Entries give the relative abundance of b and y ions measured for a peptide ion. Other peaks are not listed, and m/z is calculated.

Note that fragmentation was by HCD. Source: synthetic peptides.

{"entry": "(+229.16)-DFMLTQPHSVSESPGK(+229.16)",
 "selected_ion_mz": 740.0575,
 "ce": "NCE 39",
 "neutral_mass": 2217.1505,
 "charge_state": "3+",
 "mass": [265.679, 309.195, 376.276, 433.297, 530.350, 578.812, 600.308, 617.382, 623.306, 627.338, 643.824, 693.358, 736.390, 736.874, 746.425, 833.457, 837.438, 932.525, 937.488, 965.496, 1019.557, 1062.549, 1156.616, 1253.669],
 "intensity": [3, 1, 21, 12, 100, 6, 26, 50, 19, 4, 15, 2, 16, 2, 15, 43, 14, 17, 14, 75, 25, 5, 4, 2],
 "ion": ["y3 2+", "y4 2+", "y1", "y2", "y3", "y9 2+", "b8 2+", "y4", "b3", "y10 2+", "b9 2+", "b10 2+", "b4", "b11 2+", "y5", "y6", "b5", "y7", "y15 2+", "b6", "y8", "b7", "y9", "y10"]}

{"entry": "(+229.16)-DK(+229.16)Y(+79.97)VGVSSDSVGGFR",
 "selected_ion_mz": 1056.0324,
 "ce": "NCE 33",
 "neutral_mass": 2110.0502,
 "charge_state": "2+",
 "mass": [175.119, 322.187, 345.197, 379.209, 436.230, 535.299, 622.331, 702.455, 737.358, 745.371, 824.390, 883.937, 895.442, 911.422, 945.485, 968.977, 1010.490, 1044.553, 1067.512, 1166.580, 1200.643, 1489.734, 1766.868, 1936.946],
 "intensity": [21, 4, 29, 7, 17, 8, 100, 9, 4, 6, 8, 47, 4, 15, 6, 10, 3, 6, 13, 6, 6, 25, 3, 6],
 "ion": ["y1", "y2", "b1", "y3", "y4", "y5", "y6", "b2", "y7", "b9 2+", "y8", "y14 2+", "b13 2+", "y9", "b3", "b14 2+", "y10", "b4", "y11", "y12", "b6", "b9", "y14", "b14"]}

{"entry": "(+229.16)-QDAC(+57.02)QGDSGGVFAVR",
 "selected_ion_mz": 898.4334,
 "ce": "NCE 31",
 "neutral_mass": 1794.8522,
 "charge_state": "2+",
 "mass": [175.119, 274.187, 345.224, 358.229, 473.256, 544.293, 704.323, 705.404, 792.436, 832.382, 964.485, 1004.430, 1091.463, 1092.543, 1252.574, 1304.574, 1323.611, 1438.638, 1451.642, 1522.679, 1621.748],
 "intensity": [33, 2, 3, 27, 70, 17, 14, 3, 100, 17, 18, 76, 3, 11, 15, 17, 56, 30, 7, 10, 16],
 "ion": ["y1", "y2", "y3", "b1", "b2", "b3", "b4", "y7", "y8", "b5", "y10", "b7", "b8", "y11", "y12", "b11", "y13", "y14", "b12", "b13", "b14"]}

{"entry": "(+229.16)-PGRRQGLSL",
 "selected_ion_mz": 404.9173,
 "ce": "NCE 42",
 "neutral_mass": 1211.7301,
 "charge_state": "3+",
 "mass": [132.102, 219.134, 270.676, 327.223, 348.727, 384.244, 412.756, 441.267, 443.764, 497.809, 540.346, 541.325, 881.527],
 "intensity": [100, 54, 11, 3, 68, 14, 11, 24, 3, 8, 11, 5, 5],
 "ion": ["y1", "y2", "b3 2+", "b1", "b4 2+", "b2", "b5 2+", "b6 2+", "y8 2+", "b7 2+", "b3", "b8 2+", "b6"]}

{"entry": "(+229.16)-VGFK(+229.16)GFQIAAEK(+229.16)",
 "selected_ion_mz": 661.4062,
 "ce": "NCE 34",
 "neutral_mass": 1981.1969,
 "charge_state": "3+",
 "mass": [329.239, 376.276, 386.260, 445.797, 474.308, 505.318, 533.328, 547.842, 576.355, 611.871, 647.393, 668.413, 703.932, 725.445, 739.450, 760.477, 798.979, 803.971, 827.490, 888.535, 1092.625],
 "intensity": [22, 43, 4, 13, 7, 21, 5, 29, 42, 100, 70, 70, 40, 6, 21, 24, 7, 18, 39, 9, 4],
 "ion": ["b1", "y1", "b2", "b4 2+", "b5 2+", "y2", "b3", "b6 2+", "y3", "b7 2+", "y4", "b8 2+", "b9 2+", "y9 2+", "b10 2+", "y5", "y10 2+", "b11 2+", "y11 2+", "y6", "y8"]}

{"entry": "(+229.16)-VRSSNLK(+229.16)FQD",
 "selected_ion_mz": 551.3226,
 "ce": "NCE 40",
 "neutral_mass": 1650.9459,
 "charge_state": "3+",
 "mass": [134.045, 243.174, 262.103, 286.690, 329.239, 330.206, 387.227, 409.172, 443.769, 622.398, 659.404, 695.932, 766.430, 773.447, 879.514, 886.531, 1167.621],
 "intensity": [37, 63, 52, 15, 37, 22, 82, 22, 41, 100, 22, 26, 82, 41, 26, 67, 15],
 "ion": ["y1", "b2 2+", "y2", "b3 2+", "b1", "b4 2+", "b5 2+", "y3", "b6 2+", "b7 2+", "b4", "b8 2+", "y4", "b5", "y5", "b6", "y8"]}

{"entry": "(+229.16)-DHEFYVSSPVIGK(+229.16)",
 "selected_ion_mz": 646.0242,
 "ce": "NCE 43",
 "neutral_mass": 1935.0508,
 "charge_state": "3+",
 "mass": [241.632, 306.153, 345.197, 376.276, 379.687, 433.297, 461.219, 482.256, 510.753, 546.381, 611.299, 645.450, 742.502, 758.367, 829.534, 916.567, 921.430, 1020.499],
 "intensity": [17, 88, 28, 31, 71, 100, 21, 51, 2, 84, 81, 16, 32, 52, 4, 5, 21, 4],
 "ion": ["b2 2+", "b3 2+", "b1", "y1", "b4 2+", "y2", "b5 2+", "b2", "b6 2+", "y3", "b3", "y4", "y5", "b4", "y6", "y7", "b5", "b6"]}

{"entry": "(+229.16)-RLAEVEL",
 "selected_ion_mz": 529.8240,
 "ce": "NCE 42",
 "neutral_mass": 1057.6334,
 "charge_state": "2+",
 "mass": [132.102, 261.145, 350.221, 399.755, 464.277, 499.355, 570.393, 699.435, 798.503, 927.546],
 "intensity": [19, 2, 100, 17, 26, 2, 5, 34, 5, 4],
 "ion": ["y1", "y2", "b4 2+", "b5 2+", "b6 2+", "b2", "b3", "b4", "b5", "b6"]}

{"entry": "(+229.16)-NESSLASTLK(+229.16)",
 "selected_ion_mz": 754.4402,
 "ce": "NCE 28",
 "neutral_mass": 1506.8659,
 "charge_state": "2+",
 "mass": [344.213, 376.276, 473.256, 489.360, 560.288, 590.407, 647.320, 677.440, 748.477, 760.404, 831.441, 861.561, 918.473, 948.593, 1019.521, 1035.625, 1132.605, 1164.667],
 "intensity": [27, 100, 53, 24, 22, 16, 25, 43, 46, 47, 39, 13, 17, 16, 13, 29, 20, 10],
 "ion": ["b1", "y1", "b2", "y2", "b3", "y3", "b4", "y4", "y5", "b5", "b6", "y6", "b7", "y7", "b8", "y8", "b9", "y9"]}